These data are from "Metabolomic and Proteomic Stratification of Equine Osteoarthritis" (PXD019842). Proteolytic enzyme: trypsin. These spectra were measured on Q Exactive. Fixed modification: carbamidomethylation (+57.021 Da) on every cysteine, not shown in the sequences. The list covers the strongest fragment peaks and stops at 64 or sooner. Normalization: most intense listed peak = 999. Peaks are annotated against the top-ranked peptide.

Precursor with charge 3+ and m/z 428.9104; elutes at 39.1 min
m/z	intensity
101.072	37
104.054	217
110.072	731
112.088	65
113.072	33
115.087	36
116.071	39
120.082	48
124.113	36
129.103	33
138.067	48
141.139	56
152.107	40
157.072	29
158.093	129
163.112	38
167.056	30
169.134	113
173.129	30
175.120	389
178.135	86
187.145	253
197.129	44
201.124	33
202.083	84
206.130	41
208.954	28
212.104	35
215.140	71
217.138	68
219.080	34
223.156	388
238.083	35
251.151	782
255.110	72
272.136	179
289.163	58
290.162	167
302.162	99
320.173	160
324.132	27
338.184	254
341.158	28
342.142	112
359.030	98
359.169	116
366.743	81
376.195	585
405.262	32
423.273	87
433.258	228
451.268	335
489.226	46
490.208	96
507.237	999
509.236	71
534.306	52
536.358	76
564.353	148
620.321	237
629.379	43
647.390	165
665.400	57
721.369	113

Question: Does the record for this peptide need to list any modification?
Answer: No, there is none to report.

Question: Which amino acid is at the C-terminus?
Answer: Arginine [R].

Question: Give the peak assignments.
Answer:
175.120	y1
289.163	y2
376.195	y3
507.237	y4
620.321	y5
721.369	y6
251.151	b2
338.184	b3
451.268	b4
564.353	b5
665.400	b6
158.093	y1-NH3
272.136	y2-NH3
359.169	y3-NH3
489.226	y4-H2O
490.208	y4-NH3
320.173	b3-H2O
433.258	b4-H2O
647.390	b6-H2O
223.156	a2
423.273	a4
536.358	a5
173.129	internal LS-CO
187.145	internal LT-CO
197.129	internal LT-H2O
201.124	internal LS
202.083	internal SN
215.140	internal LT
219.080	internal MS
104.054	imm(M)
110.072	imm(H)
112.088	imm(R-NH3)

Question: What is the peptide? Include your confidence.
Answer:
* HLSLLTIMSNR (99%)

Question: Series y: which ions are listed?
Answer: y1, y2, y3, y4, y5 and y6.

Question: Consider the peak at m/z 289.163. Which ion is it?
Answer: At m/z 289.163 the ion is y2, which denotes the last 2 residues (NR), charge 1+.

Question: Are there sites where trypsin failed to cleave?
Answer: No, none.